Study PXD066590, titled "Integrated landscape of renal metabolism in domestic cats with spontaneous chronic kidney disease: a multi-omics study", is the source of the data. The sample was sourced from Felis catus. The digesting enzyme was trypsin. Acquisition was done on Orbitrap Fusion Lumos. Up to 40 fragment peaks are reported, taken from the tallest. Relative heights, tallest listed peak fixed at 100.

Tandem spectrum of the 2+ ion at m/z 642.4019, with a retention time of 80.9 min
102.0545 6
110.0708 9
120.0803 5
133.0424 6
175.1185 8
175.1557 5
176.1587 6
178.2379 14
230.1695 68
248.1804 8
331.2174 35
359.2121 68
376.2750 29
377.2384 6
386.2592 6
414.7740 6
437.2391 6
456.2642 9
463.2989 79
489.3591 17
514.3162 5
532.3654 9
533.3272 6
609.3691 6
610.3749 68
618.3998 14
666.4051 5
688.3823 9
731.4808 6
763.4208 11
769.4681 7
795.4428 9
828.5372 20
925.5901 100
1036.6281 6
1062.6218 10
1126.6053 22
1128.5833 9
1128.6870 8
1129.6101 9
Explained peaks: {"y1": 376.2750, "y2": 489.3591, "y3": 618.3998, "y4": 731.4808, "y5": 828.5372, "y5^2": 414.7740, "y6": 925.5901, "y6^2": 463.2989, "b1": 359.2121, "b2": 456.2642, "b4": 666.4051, "b5": 795.4428, "a1": 331.2174, "internal-PPLE": 437.2391, "imm(E)": 102.0545, "cleaved tag": 230.1695}
Candidates, best first:
#1 (+229.16)-EPPLELK(+229.16) [0.99]
Formula: C54[13C]8H104N10[15N]2O16
Monoisotopic mass: 1282.7902 Da
Mass error: -0.8 ppm
Taxon: Felis catus